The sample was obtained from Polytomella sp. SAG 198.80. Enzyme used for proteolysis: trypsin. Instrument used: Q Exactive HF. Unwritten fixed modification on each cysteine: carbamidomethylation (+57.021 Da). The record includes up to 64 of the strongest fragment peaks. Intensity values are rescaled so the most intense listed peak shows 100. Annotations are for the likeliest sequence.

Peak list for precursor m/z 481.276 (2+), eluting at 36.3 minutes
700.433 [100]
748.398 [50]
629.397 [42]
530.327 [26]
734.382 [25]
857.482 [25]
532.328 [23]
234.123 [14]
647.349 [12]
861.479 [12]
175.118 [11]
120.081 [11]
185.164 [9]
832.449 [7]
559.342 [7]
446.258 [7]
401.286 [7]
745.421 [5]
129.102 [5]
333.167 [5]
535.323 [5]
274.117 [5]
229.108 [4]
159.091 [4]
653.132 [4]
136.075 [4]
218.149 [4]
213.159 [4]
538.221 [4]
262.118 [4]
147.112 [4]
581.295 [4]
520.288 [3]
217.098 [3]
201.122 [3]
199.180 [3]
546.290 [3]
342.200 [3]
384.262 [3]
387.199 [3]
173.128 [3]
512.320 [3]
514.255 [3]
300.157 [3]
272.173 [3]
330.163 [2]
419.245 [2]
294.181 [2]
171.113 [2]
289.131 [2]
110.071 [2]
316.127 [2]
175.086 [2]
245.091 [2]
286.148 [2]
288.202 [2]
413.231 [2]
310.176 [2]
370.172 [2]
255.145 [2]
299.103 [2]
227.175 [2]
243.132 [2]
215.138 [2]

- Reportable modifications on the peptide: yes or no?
  Nope.

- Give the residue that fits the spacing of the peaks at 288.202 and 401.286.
  For a gap of 113.084, the match is leucine or isoleucine (L/I), with residue mass 113.084.

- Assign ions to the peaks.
    175.118 y1+
  288.202 y2+
  401.286 y3+
  530.327 y4+
  629.397 y5+
  700.433 y6+
  262.118 b2+
  384.262 y3-NH3+
  512.320 y4-H2O+
  245.091 b2-NH3+
  316.127 b3-NH3+
  234.123 a2+
  171.113 AV internal
  199.180 LL-CO internal
  215.138 EL-CO internal
  227.175 LL internal
  243.132 EL internal
  342.200 VEL internal
  120.081 F immonium

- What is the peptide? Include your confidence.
  1) NFAVELLR	99%

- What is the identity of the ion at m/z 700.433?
  The peak at m/z 700.433 is the ion y6+, which here means the last 6 residues (AVELLR), charge 1+.

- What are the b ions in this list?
  b2.

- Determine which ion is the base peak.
  m/z 700.433 corresponds to y6+, i.e. the last 6 residues (AVELLR), charge 1+.